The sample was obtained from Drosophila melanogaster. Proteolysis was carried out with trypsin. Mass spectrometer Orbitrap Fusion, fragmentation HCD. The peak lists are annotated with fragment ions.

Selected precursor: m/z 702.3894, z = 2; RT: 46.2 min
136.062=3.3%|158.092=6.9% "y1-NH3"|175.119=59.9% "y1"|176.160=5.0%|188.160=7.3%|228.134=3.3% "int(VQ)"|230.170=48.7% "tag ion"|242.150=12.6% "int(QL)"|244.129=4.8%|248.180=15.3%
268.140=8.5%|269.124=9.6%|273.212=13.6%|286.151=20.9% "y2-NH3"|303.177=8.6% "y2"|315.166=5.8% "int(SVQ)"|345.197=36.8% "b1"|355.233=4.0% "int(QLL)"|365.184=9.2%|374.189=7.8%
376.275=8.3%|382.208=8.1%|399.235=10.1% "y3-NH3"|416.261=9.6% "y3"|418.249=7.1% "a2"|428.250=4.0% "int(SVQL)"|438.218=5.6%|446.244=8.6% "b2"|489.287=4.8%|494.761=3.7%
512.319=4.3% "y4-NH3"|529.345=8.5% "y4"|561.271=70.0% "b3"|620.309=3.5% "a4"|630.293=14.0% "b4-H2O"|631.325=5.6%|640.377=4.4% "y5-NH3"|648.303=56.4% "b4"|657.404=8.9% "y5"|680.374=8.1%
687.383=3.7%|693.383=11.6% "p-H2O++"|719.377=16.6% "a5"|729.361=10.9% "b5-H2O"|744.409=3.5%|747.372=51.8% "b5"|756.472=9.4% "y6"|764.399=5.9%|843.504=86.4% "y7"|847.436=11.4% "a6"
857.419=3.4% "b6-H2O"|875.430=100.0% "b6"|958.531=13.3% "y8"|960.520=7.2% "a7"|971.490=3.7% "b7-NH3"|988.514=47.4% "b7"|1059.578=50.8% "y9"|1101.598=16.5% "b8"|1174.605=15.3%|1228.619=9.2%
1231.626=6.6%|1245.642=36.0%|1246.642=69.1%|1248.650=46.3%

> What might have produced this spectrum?
[+229.1629]-DTDSVQLLQR
Match confidence: confident, 99%
Other contenders: n/a

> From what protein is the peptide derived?
Pyridine nucleotide-disulfide oxidoreductase domain-containing protein 1 (Pyroxd1, Q9VIP2), residues 126 to 135.

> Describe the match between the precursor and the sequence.
The calculated m/z comes out at 702.3882, for an error of +1.7 ppm.

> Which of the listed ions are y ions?
y1, y2, y3, y4, y5, y6, y7, y8 and y9.